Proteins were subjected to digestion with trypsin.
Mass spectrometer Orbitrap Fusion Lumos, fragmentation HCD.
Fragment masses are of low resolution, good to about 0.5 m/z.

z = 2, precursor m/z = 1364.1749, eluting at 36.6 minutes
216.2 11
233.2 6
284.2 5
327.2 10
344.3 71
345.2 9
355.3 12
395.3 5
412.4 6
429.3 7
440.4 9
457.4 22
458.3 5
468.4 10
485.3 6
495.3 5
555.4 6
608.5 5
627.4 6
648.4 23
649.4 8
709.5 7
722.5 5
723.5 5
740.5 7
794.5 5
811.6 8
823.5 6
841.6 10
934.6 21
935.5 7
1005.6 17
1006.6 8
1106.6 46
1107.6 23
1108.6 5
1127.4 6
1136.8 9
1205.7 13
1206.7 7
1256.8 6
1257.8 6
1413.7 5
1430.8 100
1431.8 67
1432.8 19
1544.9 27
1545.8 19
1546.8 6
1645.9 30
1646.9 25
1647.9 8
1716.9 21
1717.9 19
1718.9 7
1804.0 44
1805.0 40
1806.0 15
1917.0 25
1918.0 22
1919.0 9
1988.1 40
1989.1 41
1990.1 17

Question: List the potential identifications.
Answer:
1) TNQIPSVALSATNPQVTAGNDYYFR (confidence 99%)

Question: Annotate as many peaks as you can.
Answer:
- 1430.8: y12
- 344.3: b3
- 1431.8: y12 13C
- 1106.6: y9
- 1804.0: y16
- 1989.1: y18 13C
- 1988.1: y18
- 1805.0: y16 13C
- 1645.9: y14
- 1544.9: y13
- 1917.0: y17
- 1646.9: y14 13C
- 648.4: y4
- 1107.6: y9 13C
- 457.4: b4
- 1918.0: y17 13C
- 1716.9: y15
- 934.6: y7
- 1545.8: y13 13C
- 1717.9: y15 13C
- 1005.6: y8
- 1205.7: y10
- 216.2: b2
- 327.2: b3-NH3
- 468.4: y3-NH3
- 440.4: b4-NH3
- 811.6: b8
- 649.4: y4 13C
- 1006.6: y8 13C
- 429.3: a4
- 935.5: y7 13C
- 1206.7: y10 13C
- 740.5: b7
- 823.5: y14++
- 1256.8: y23++
- 485.3: y3
- 723.5: b7-NH3
- 794.5: b8-NH3
- 458.3: b4 13C
- 722.5: b7-H2O
- 1413.7: y12-NH3

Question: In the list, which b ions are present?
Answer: b2, b3, b4, b7 and b8.

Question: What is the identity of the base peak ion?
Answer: The signal at m/z 1430.8 corresponds to y12, namely the last 12 residues (PQVTAGNDYYFR), charge 1+.

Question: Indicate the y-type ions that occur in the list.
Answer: y3, y4, y7, y8, y9, y10, y12, y13, y14, y15, y16, y17, y18 and y23.